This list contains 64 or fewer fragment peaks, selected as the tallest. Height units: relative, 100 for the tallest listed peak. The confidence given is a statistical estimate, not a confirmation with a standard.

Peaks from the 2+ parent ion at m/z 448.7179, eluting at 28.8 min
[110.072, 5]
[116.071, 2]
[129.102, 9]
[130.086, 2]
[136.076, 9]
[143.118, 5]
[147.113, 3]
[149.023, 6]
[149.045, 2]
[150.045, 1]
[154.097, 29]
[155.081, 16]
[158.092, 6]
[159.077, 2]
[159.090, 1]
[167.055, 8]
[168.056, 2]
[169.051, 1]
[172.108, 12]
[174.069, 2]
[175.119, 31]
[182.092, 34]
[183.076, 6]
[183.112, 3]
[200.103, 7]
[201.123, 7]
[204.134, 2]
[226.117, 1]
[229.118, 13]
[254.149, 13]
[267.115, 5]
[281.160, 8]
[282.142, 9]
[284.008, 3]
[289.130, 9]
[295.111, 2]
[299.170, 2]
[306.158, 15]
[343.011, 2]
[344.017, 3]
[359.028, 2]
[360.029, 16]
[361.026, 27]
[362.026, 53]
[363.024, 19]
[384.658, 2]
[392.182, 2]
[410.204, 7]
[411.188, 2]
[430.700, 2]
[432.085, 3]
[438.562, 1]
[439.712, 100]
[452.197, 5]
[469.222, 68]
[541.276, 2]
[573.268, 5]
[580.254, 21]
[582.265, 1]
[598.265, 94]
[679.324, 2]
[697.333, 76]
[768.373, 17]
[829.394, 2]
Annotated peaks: 175.119 -> y1, 306.158 -> y2, 469.222 -> y3, 598.265 -> y4, 697.333 -> y5, 768.373 -> y6, 200.103 -> b2, 299.170 -> b3, 158.092 -> y1-NH3, 289.130 -> y2-NH3, 452.197 -> y3-NH3, 580.254 -> y4-H2O, 679.324 -> y5-H2O, 182.092 -> b2-H2O, 183.076 -> b2-NH3, 281.160 -> b3-H2O, 282.142 -> b3-NH3, 410.204 -> b4-H2O, 411.188 -> b4-NH3, 573.268 -> b5-H2O, 172.108 -> a2, 439.712 -> prec-H2O++, 201.123 -> int. VE-CO, 229.118 -> int. VE, 267.115 -> int. YM-CO, 295.111 -> int. YM, 392.182 -> int. VEY, 136.076 -> imm Y
Best candidate: QAVEYMR, 0.99
Mods: none
Molecular formula: C38H61N11O12S
Theoretical neutral mass: 895.4222 Da
Error: -1.0 ppm
Intensity explained: 69%
From protein: N(4)-(beta-N-acetylglucosaminyl)-L-asparaginase (AGA, P20933)
Protein's organism: Homo sapiens
Precursor neutral mass: 895.421 Da
Residues whose order the peaks leave open: none

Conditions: Species sampled: Homo sapiens. Fragmentation type: HCD.